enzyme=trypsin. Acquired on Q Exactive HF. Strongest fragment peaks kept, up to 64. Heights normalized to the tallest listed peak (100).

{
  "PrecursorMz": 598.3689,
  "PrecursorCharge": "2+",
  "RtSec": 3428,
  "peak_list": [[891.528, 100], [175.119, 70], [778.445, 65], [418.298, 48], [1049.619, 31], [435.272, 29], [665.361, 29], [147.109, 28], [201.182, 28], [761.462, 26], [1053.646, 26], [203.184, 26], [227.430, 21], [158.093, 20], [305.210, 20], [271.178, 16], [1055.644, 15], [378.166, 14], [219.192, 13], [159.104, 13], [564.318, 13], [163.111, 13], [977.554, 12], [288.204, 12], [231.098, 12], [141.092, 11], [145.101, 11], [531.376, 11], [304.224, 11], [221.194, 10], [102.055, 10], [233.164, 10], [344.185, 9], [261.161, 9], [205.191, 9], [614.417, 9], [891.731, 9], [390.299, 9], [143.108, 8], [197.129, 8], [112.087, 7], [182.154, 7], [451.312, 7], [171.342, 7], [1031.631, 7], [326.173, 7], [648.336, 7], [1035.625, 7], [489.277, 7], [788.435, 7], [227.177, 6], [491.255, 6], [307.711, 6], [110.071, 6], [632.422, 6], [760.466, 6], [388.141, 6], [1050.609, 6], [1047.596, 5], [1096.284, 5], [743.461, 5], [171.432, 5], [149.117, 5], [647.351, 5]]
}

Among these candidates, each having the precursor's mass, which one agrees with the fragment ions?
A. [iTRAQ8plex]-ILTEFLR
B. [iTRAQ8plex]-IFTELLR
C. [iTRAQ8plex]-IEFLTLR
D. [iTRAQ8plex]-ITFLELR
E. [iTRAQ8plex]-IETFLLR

A, [iTRAQ8plex]-ILTEFLR.

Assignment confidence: 98%
Assigned peaks: y1 (175.119), y2 (288.204), y3 (435.272), y4 (564.318), y5 (665.361), y6 (778.445), b1 (418.298), b2 (531.376), b3 (632.422), b4 (761.462), y1-NH3 (158.093), y2-NH3 (271.178), y5-H2O (647.351), y5-NH3 (648.336), b3-H2O (614.417), b4-H2O (743.461), a1 (390.299), TEF internal (378.166), imm(E) (102.055), imm(R-NH3) (112.087), tag ion (305.210)